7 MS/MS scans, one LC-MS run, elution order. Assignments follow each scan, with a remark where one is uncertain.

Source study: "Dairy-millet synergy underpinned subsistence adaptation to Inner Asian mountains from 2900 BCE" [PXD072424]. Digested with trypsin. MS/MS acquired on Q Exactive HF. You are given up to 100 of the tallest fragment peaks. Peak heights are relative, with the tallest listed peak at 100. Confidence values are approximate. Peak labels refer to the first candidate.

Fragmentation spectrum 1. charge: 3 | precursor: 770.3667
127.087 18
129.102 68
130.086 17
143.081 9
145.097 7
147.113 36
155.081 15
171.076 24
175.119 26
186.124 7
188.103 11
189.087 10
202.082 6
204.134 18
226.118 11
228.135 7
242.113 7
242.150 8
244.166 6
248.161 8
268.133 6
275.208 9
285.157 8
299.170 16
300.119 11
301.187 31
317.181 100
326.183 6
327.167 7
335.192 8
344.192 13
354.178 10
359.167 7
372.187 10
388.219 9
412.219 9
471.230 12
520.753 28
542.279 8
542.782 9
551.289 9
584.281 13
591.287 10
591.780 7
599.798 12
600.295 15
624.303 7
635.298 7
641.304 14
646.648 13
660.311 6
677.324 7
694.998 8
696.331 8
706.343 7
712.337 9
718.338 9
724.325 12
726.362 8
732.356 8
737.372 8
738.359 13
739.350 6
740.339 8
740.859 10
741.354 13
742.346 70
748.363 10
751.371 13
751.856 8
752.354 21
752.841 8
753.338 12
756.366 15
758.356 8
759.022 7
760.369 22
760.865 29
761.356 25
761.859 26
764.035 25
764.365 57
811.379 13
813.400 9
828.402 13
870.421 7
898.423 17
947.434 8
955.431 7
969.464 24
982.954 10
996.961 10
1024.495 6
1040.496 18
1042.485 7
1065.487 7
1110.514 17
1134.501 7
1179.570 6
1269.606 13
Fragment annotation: 147.113: y1 +K, 204.134: y2 +G, 317.181: y3 +P[+15.9949], 813.400: y9, 870.421: y10 +G, 1040.496: y12 +P[+15.9949]G, 520.753: y12++, 969.464: y21++, 732.356: y24+++ +LGS, 228.135: b3 +GGL, 285.157: b4 +G, 372.187: b5 +S, 955.431: b11, 542.279: b12++ +K, 1269.606: b14 +GE, 635.298: b14++, 947.434: b22++, 996.961: b23++ +V, 129.102: y1-H2O, 130.086: y1-NH3, 186.124: y2-H2O, 299.170: y3-H2O, 354.178: b5-H2O, 740.339: b17-NH3++, 344.192: a5, 764.365: precursor-H2O+++, 226.118: internal PGA, 300.119: internal GEP[+15.9949], 327.167: internal GVP[+15.9949]G, 412.219: internal P[+15.9949]GP[+15.9949]K, 542.782: b12++ isotope
Best hit: GGLGSP[+15.9949]GP[+15.9949]KGDKGEP[+15.9949]GGPGADGVP[+15.9949]GK (20%); else GGLGSP[+15.9949]GP[+15.9949]KGDKGEPGGP[+15.9949]GADGVP[+15.9949]GK (15%); else another sequence or form (65%)
Same sequence; the site is what is uncertain.
Neutral mass: 2308.078 Da

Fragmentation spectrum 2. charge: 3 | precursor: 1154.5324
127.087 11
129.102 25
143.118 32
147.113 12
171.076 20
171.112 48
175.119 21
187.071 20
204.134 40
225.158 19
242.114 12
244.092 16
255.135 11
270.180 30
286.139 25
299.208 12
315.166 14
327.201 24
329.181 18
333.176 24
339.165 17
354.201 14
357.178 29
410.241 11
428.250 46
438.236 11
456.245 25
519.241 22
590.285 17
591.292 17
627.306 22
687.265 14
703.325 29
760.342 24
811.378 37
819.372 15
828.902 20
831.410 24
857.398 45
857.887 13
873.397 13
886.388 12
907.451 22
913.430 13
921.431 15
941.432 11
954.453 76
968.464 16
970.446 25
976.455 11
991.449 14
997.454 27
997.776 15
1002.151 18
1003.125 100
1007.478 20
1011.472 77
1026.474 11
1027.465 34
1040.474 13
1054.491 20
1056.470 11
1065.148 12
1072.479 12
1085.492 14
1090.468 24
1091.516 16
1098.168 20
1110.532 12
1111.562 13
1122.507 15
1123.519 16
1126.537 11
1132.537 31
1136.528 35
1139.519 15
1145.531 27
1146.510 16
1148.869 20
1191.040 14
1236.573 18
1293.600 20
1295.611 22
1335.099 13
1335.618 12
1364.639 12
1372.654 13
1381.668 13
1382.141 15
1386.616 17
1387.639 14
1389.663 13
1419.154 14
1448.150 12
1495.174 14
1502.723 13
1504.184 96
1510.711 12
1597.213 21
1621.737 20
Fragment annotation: -
Best hit: none found
Neutral mass: 3460.575 Da

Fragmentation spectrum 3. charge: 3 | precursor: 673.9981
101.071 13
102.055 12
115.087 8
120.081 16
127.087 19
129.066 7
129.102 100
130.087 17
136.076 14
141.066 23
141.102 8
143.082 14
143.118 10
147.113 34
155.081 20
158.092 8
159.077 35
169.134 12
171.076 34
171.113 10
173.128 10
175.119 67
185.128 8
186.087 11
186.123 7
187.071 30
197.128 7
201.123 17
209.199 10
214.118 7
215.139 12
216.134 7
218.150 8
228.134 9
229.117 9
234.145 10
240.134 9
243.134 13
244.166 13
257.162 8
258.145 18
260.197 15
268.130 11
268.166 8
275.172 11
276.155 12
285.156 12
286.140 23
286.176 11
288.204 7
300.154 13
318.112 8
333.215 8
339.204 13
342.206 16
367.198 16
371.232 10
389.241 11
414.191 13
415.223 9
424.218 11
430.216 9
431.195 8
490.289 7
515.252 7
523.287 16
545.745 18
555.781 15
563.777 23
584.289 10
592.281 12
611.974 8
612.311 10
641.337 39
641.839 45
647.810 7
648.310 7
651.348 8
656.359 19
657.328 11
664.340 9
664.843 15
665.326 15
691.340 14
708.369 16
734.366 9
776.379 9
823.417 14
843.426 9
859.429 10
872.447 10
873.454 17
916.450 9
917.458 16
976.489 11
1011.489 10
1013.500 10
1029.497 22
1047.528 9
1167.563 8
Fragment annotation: 175.119: y1 +R, 859.429: y8, 430.216: y8++, 916.450: y9 +G, 1029.497: y10 +P[+15.9949], 515.252: y10++, 563.777: y11++ +P, 734.366: y15++, 917.458: y19++, 611.974: y19+++, 187.071: b2 +GE, 158.092: y1-NH3, 657.328: y6-H2O, 1011.489: y10-H2O, 647.810: y13-NH3++, 823.417: y17-H2O++, 691.340: b8-H2O, 159.077: a2, 268.130: internal P[+15.9949]GP, 285.156: internal GVQ, 367.198: internal P[+15.9949]GPV, 424.218: internal P[+15.9949]GPVG, 523.287: internal P[+15.9949]GPVGV, 101.071: imm(Q), 102.055: imm(E), 612.311: y19+++ isotope, 648.310: y13-NH3++ isotope
Best hit: GEP[+15.9949]GPVGVQGPP[+15.9949]GP[+15.9949]AGEEGKR (35%); else another sequence or form (65%)
Neutral mass: 2018.972 Da

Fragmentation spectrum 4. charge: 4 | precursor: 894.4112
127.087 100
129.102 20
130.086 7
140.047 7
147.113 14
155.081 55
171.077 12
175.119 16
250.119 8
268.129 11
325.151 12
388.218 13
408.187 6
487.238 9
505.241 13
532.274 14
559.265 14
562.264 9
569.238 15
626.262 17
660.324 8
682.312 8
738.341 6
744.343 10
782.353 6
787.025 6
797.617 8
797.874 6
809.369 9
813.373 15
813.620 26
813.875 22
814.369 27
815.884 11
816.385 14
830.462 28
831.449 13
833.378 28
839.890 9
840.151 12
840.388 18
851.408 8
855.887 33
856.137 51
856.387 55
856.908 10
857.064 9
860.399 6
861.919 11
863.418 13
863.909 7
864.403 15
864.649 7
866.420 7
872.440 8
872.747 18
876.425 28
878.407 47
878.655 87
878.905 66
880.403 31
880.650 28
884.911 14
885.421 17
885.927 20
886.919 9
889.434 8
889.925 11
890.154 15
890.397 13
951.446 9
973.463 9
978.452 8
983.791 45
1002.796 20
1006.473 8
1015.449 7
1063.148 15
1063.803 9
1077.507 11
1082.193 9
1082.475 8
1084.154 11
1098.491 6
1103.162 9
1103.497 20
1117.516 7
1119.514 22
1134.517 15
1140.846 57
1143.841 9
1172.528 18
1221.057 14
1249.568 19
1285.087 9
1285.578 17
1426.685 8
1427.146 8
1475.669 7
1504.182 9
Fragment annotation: 147.113: y1 +K, 388.218: y4 +P[+15.9949]GA, 532.274: y6 +GS, 973.463: y10, 487.238: y10++, 1117.516: y12 +GS, 559.265: y12++, 744.343: y16++, 682.312: y22+++, 1172.528: y25++ +P[+15.9949]GE, 1221.057: y26++ +P, 814.369: y26+++, 1249.568: y27++ +G, 833.378: y27+++, 1285.087: y28++ +A, 857.064: y28+++, 951.446: y31+++ +P[+15.9949]GL, 983.791: y32+++ +P, 1002.796: y33+++ +G, 1084.154: y35+++ +PM[+15.9949], 1103.162: y36+++ +G, 1140.846: y37+++ +P[+15.9949], 855.887: y37++++, 155.081: b2 +GP, 268.129: b3 +P[+15.9949], 325.151: b4 +G, 569.238: b6 +PM[+15.9949], 626.262: b7 +G, 1006.473: b11, 1077.507: b12 +A, 1134.517: b13 +G, 1063.148: b35+++, 129.102: y1-H2O, 130.086: y1-NH3, 250.119: b3-H2O, 505.241: b6-CH4SO, 562.264: b7-CH4SO, 127.087: a2, 878.407: precursor-CH4SO++++, 890.154: precursor-NH3++++, 856.137: y37++++ isotope, 856.387: y37++++ 2nd isotope, 878.655: precursor-CH4SO++++ isotope, 878.905: precursor-CH4SO++++ 2nd isotope, 890.397: precursor-NH3++++ isotope, 1103.497: y36+++ isotope, 1285.578: y28++ isotope
Best hit: GPP[+15.9949]GPM[+15.9949]GPP[+15.9949]GLAGPP[+15.9949]GESGREGAP[+15.9949]GAEGSP[+15.9949]GRDGSP[+15.9949]GAK (35%); else another sequence or form (65%)
Neutral mass: 3573.616 Da

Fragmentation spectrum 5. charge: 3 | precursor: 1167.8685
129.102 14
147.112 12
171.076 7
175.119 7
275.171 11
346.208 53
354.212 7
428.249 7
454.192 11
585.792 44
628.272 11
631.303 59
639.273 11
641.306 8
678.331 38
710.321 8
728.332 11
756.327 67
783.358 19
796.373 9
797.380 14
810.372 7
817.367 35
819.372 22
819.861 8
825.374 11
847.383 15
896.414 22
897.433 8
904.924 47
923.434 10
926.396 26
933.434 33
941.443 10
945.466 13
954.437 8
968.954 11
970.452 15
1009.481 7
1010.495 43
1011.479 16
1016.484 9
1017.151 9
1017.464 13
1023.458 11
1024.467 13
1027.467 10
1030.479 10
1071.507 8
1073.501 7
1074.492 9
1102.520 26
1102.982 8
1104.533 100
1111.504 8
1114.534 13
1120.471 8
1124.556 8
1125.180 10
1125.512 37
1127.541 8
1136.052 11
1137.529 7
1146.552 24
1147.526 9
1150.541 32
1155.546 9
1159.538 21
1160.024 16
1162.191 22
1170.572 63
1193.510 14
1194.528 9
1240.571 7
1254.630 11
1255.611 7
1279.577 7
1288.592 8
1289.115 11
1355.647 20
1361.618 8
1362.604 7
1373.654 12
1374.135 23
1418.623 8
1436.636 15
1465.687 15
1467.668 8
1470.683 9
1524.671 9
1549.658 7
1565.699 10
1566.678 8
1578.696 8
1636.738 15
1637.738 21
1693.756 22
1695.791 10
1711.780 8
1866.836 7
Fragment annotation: 147.112: y1 +K, 275.171: y3 +GA, 346.208: y4 +A, 631.303: y7 +P[+15.9949]GD, 817.367: y9 +GE, 945.466: y10 +K, 1170.572: y13 +PGA, 585.792: y13++, 1355.647: y15 +GQ, 678.331: y15++, 1470.683: y16 +D, 1711.780: y19 +P[+15.9949]GA, 904.924: y20++ +P, 933.434: y21++ +G, 968.954: y22++ +A, 1288.592: y29++, 1373.654: y31++ +P[+15.9949]G, 1125.180: y37+++, 756.327: b8, 926.396: b10 +P[+15.9949]G, 1023.458: b11 +P, 1193.510: b13 +P[+15.9949]G, 1361.618: b15 +PA, 1418.623: b16 +G, 1565.699: b17 +F, 783.358: b17++, 1636.738: b18 +A, 1693.756: b19 +G, 847.383: b19++, 1578.696: b35++, 129.102: y1-H2O, 641.306: y14-NH3++, 896.414: y20-NH3++, 728.332: a8, 1162.191: precursor-NH3+++, 171.076: internal P[+15.9949]G, 354.212: internal PGAK, 454.192: internal PP[+15.9949]GAD, 628.272: internal P[+15.9949]GDRGE, 1024.467: b11 isotope, 1125.512: y37+++ isotope, 1637.738: b18 isotope
Best hit: GAP[+15.9949]GDRGEP[+15.9949]GPP[+15.9949]GPAGFAGPP[+15.9949]GADGQPGAKGEP[+15.9949]GDAGAK (60%); else GAP[+15.9949]GDRGEP[+15.9949]GPP[+15.9949]GPAGFAGP[+15.9949]PGADGQPGAKGEP[+15.9949]GDAGAK (5%); else another sequence or form (35%)
Same sequence; the site is what is uncertain.
Neutral mass: 3500.584 Da

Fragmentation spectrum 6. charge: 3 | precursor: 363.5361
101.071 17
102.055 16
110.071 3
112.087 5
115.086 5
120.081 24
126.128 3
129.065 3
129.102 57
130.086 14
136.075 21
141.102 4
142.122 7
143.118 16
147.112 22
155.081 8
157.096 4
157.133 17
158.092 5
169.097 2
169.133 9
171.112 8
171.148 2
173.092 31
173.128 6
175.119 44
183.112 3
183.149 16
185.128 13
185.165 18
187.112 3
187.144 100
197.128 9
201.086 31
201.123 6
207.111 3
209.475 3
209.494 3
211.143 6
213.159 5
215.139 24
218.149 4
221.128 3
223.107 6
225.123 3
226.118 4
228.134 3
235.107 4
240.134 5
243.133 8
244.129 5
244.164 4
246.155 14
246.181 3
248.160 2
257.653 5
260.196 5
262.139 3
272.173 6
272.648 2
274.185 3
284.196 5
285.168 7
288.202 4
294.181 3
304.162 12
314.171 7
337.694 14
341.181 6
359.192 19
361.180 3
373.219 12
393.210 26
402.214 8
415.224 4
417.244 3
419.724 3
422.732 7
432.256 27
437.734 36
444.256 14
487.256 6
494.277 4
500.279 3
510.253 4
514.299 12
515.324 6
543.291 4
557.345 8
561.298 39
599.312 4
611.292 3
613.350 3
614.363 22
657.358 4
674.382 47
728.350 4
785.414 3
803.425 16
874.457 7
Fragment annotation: 175.119: y1 +R, 304.162: y2 +E, 432.256: y3 +K, 561.298: y4 +E, 674.382: y5 +L, 337.694: y5++, 803.425: y6 +Q[+0.9840], 402.214: y6++, 874.457: y7 +A, 437.734: y7++, 494.277: y8++ +L, 215.139: b2 +TL, 158.092: y1-NH3, 543.291: y4-H2O, 785.414: y6-H2O, 393.210: y6-H2O++, 197.128: b2-H2O, 187.144: a2, 314.171: internal LAQ[+0.9840], 102.055: imm(E), 112.087: imm(R-NH3)
Best hit: TLAQ[+0.9840]LEKER (99%)
Formula: C46H81N13O17 | Neutral mass: 1087.586 Da

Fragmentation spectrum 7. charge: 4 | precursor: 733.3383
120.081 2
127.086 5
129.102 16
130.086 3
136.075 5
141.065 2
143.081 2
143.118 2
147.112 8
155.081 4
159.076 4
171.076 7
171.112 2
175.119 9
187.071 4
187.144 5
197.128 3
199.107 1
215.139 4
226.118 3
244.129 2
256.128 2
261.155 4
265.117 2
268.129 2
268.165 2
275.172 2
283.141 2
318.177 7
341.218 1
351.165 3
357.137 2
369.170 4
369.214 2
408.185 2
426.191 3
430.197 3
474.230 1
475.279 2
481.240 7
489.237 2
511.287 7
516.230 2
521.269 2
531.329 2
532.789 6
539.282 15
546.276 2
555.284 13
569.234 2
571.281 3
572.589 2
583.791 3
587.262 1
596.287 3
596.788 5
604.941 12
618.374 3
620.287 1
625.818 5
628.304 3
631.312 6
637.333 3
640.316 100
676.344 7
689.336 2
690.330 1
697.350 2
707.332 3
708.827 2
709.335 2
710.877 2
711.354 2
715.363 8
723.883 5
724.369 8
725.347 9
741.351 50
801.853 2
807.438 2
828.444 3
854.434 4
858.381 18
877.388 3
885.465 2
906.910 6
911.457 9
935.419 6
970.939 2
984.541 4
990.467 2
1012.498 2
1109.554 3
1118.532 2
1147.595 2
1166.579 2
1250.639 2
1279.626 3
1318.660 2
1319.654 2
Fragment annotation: 175.119: y1 +R, 489.237: y5, 430.197: y9++, 708.827: y15++, 801.853: y17++ +GE, 858.381: y18++ +P[+15.9949], 572.589: y18+++, 906.910: y19++ +P, 604.941: y19+++, 935.419: y20++ +G, 970.939: y21++ +A, 155.081: b2 +GP, 268.129: b3 +P[+15.9949], 569.234: b6 +GPM[+15.9949], 877.388: b10, 990.467: b11 +L, 1118.532: b13 +AG, 127.086: a2, 709.335: y15++ isotope
Best hit: GPP[+15.9949]GPM[+15.9949]GPPGLAGPP[+15.9949]GESGREGAP[+15.9949]GAEGSP[+15.9949]GR (30%); else another sequence or form (70%)
Neutral mass: 2929.324 Da